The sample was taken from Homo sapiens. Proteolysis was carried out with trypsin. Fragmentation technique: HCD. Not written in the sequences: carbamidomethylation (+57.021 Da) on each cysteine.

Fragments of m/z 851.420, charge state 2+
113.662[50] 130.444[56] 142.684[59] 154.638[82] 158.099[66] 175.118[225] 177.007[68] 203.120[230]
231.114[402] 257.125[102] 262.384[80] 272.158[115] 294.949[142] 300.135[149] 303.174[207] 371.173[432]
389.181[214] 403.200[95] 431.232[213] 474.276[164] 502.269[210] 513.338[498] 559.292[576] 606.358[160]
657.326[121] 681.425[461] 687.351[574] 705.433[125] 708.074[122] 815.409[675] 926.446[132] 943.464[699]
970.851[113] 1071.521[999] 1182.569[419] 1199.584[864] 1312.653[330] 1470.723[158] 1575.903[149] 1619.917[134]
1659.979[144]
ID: MVSALQQQQQQQQR picked at isotope +1 (fairly confident, 90%)
Chemical formula: C68H117N25O24S; Calculated monoisotopic mass: 1699.8424 Da; Explained intensity: 73%; Backbone bonds with an ion: 11 of 13; Organism: Homo sapiens; Order not fixed by the main ion series: M1-V2, S3-A4
Assigned peaks:
175.118: y1+
203.120: a2+
231.114: b2+
257.125: int QQ
272.158: int SAL
300.135: b3-H2O+
303.174: y2+
371.173: b4-H2O+
389.181: b4+
431.232: y3+
502.269: b5+
559.292: y4+
687.351: y5+
815.409: y6+
926.446: y7-NH3+
943.464: y7+
1071.521: y8+
1182.569: y9-NH3+
1199.584: y9+
1312.653: y10+
1470.723: y12+